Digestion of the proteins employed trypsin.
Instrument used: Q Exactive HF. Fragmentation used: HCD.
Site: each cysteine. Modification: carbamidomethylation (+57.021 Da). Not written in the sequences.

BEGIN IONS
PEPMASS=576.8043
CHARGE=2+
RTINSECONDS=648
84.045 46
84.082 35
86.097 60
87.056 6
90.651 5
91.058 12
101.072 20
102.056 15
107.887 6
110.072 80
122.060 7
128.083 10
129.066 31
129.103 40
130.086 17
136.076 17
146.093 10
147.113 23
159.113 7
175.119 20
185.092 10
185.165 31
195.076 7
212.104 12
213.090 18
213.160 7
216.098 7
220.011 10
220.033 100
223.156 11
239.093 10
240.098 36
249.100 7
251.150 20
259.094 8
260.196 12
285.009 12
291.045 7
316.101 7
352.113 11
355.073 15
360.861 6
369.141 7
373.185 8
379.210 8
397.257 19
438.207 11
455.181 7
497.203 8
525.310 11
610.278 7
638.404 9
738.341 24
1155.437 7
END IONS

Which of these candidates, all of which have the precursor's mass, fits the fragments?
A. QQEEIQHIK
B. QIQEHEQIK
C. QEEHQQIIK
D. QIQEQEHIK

A fits best. Ion types: b and y; matched: 5 for A, 2 for B, 2 for C and 3 for D.

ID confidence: near certain, 99%
Annotation: 147.113 (y1); 260.196 (y2); 397.257 (y3); 525.310 (y4); 638.404 (y5); 129.103 (y1-H2O); 130.086 (y1-NH3); 240.098 (b2-NH3); 369.141 (b3-NH3); 497.203 (b4-H2O); 610.278 (b5-H2O); 738.341 (b6-H2O); 438.207 (b7-H2O++); 101.072 (a1); 379.210 (internal IQH); 84.045 (immonium E-H2O); 84.082 (immonium K-NH3); 86.097 (immonium L/I); 102.056 (immonium E); 110.072 (immonium H)